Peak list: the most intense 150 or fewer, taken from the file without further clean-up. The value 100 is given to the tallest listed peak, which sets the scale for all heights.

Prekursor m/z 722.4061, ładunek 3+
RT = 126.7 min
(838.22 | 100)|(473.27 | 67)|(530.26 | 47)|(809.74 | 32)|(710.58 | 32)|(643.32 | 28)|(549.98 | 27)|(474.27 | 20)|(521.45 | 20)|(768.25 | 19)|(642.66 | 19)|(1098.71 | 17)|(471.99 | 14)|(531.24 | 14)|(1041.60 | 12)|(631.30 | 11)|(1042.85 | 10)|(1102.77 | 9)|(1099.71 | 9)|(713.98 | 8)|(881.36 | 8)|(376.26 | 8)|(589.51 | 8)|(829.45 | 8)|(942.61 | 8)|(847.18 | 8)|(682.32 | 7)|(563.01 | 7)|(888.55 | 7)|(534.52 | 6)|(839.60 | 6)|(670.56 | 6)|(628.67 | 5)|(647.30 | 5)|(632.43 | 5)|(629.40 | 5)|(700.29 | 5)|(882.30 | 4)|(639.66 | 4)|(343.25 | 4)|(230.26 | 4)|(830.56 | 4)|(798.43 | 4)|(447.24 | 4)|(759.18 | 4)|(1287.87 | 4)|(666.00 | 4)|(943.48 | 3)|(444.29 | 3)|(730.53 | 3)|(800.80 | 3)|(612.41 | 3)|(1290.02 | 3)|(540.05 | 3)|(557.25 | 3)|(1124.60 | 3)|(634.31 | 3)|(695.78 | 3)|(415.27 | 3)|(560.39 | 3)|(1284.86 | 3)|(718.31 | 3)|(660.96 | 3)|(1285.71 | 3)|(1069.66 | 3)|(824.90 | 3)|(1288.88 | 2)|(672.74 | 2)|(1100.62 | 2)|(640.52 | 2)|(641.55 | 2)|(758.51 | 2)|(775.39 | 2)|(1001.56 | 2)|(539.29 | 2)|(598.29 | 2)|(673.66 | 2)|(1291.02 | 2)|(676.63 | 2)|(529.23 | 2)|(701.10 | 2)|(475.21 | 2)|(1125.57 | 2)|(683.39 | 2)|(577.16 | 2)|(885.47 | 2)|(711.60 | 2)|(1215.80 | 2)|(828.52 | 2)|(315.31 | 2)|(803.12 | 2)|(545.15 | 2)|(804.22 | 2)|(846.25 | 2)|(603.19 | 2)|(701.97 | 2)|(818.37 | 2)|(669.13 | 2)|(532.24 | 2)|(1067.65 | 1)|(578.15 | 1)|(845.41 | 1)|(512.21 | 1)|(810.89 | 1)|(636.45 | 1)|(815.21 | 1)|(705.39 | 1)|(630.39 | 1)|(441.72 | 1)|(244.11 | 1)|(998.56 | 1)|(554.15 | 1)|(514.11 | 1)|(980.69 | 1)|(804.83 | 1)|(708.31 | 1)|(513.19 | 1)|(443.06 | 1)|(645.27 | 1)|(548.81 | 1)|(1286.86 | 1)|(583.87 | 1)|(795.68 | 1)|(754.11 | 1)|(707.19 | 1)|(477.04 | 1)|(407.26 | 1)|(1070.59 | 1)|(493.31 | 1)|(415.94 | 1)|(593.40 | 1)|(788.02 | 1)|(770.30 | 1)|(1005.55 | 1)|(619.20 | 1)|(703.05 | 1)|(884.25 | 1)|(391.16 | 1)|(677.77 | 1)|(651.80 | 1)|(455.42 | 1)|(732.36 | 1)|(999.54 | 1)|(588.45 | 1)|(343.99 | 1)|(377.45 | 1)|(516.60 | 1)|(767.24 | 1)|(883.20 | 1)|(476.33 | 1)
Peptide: (tmt)-VNASEVIVGWYSTGPK(tmt)
Confidence: 99%
Modifications: a TMT 6/10/11-plex tag on the N-terminus and a TMT 6/10/11-plex tag on K16; Calculated mass: 2164.1934 Da; Precursor error: +1.4 ppm; Protein: 26S proteasome non-ATPase regulatory subunit 7 B (PAPYR_5107, A0ABQ8UIJ9)
Peak labels: 376.26 is y1, 473.27 is y2, 530.26 is y3, 631.30 is y4, 881.36 is y6, 1124.60 is y8, 563.01 is y8(2+), 612.41 is y9(2+), 730.53 is b5, 829.45 is b6, 942.61 is b7, 471.99 is b7(2+), 1041.60 is b8, 521.45 is b8(2+), 1098.71 is b9, 549.98 is b9(2+), 1284.86 is b10, 643.32 is b10(2+), 768.25 is b12(2+), 809.74 is b13-H2O(2+), 838.22 is b14-H2O(2+), 377.45 is y1 isotope, 474.27 is y2 isotope, 531.24 is y3 isotope, 632.43 is y4 isotope, 830.56 is b6 isotope, 882.30 is y6 isotope, 943.48 is b7 isotope, 1099.71 is b9 isotope, 1125.57 is y8 isotope, 1285.71 is b10 isotope

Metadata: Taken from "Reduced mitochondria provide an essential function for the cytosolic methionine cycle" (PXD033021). The material is from Paratrimastix pyriformis. Experimental condition: material: cells; tmt channels: differential centrifugation subcellular fractions (LOPIT). The digest was prepared with trypsin. Mass spectrometer Orbitrap Fusion, fragmentation CID. Fragment masses are of low resolution, good to about 0.5 m/z.